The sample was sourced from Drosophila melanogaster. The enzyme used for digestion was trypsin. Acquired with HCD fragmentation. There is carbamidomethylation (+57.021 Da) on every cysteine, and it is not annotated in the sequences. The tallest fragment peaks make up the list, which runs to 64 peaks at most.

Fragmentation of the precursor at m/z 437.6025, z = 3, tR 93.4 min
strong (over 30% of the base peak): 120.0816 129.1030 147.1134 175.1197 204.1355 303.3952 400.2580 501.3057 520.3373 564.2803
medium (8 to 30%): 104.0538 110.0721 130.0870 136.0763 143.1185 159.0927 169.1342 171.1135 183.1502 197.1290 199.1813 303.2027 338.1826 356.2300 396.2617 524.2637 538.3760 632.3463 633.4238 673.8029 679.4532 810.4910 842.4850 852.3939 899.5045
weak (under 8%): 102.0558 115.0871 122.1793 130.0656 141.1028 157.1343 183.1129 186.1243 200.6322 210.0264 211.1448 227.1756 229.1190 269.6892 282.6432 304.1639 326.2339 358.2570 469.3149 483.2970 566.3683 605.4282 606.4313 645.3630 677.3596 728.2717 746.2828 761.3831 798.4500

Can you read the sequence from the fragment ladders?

From precursor m/z 437.6025 and charge 3+, the neutral mass comes to 1309.786 Da.

y-ion ladder, read starting at the C-terminus, from H2O plus a proton (19.018):
y1 147.1134: +128.0956 = K
y2 204.1355: +57.0221 = G
y3 303.2027: +99.0672 = V
y4 400.2580: +97.0553 = P
y5 501.3057: +101.0477 = T
y6 632.3463: +131.0406 = M
y8 842.4850: +210.1387 = possibly L/I + P
y9 899.5045: +57.0195 = G
Remaining mass between the last y ion and MH+: 411.29 = a stretch of undetermined residues

In the b series, reading runs from the N-terminus and begins at a proton (1.007):
b2 171.1135: +170.1062 = possibly A + V, or G + L/I
b 469.3149: +298.2014 = a stretch of undetermined residues
b 566.3683: +97.0534 = P
b 679.4532: +113.0849 = L/I
b 810.4910: +131.0378 = M

Between the cleavages of b 171.1135 and y 899.5045, by the precursor mass: 241.18 = possibly K + L/I

Putting the steps together: [170.1062][241.18]GPLMTPVGK. This is not a full sequence. Mass does not tell L from I, so L stands for either.

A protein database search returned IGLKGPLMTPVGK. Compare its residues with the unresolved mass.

IG accounts for the 170.1062 gap (calc. 170.106).
LK accounts for the 241.18 gap (calc. 241.179).
Peptide mass: 1309.779 Da (calculated).

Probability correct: 99%
Ions assigned: 129.10 (y1-H2O), 400.26 (y4), 204.14 (y2), 501.31 (y5), 147.11 (y1), 679.45 (b7), 104.05 (immonium M), 899.50 (y9), 130.09 (y1-NH3), 632.35 (y6), 810.49 (b8), 538.38 (a6), 143.12 (a2), 356.23 (internal-GLKG), 842.49 (y8), 303.20 (y3), 171.11 (b2), 396.26 (internal-LKGP), 483.30 (y5-H2O), 566.37 (b6), 469.31 (b5), 186.12 (y2-H2O), 200.63 (y4++)